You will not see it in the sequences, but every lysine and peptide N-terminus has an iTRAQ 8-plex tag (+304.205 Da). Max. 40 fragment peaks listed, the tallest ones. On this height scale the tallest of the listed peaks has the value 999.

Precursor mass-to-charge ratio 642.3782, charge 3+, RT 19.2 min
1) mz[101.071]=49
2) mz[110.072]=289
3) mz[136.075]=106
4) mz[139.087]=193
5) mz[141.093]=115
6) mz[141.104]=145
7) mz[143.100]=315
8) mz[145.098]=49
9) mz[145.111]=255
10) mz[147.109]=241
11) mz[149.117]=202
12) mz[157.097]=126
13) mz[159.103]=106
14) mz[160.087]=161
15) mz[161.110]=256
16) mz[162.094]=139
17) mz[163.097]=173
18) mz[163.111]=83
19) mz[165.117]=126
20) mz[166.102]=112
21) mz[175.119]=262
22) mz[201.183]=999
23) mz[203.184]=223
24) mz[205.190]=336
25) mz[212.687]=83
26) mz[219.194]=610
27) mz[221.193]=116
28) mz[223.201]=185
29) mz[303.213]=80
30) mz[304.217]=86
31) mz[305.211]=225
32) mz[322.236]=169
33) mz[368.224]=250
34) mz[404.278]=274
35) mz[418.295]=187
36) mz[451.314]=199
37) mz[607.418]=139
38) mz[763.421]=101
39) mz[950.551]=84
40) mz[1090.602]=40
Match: VSGSQIVDIDKR (high)
Modifications: only the fixed ones; Molecular formula: C69[13C]14H145N23[15N]2O26; Calculated monoisotopic mass: 1924.1203 Da; Precursor error: -3.9 ppm; Bonds covered: 6 of 11; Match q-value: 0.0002; Order not fixed by the main ion series: S2-Q5, I6-V7, I9-D10
Fragment ions: 101.071 -> immonium Q, 175.119 -> y1, 304.217 -> y2++, 305.211 -> intact tag, 404.278 -> b1, 607.418 -> y2, 763.421 -> b5, 950.551 -> y5, 1090.602 -> b8

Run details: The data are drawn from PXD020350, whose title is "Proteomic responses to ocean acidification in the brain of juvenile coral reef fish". The sample was prepared from Acanthochromis polyacanthus. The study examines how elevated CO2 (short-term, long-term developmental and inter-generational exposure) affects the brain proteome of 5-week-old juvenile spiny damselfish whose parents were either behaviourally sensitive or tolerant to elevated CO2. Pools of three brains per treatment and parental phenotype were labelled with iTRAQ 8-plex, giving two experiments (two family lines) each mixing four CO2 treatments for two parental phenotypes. Sample conditions: material: whole brain; time: juvenile, 5 weeks old; extract: protein, tryptic peptides, SCX fractionated; mixed channels: control and elevated CO2 (short-term, long-term, inter-generational) for sensitive and tolerant parental phenotypes. The protease used was trypsin. Instrument used: Q Exactive HF.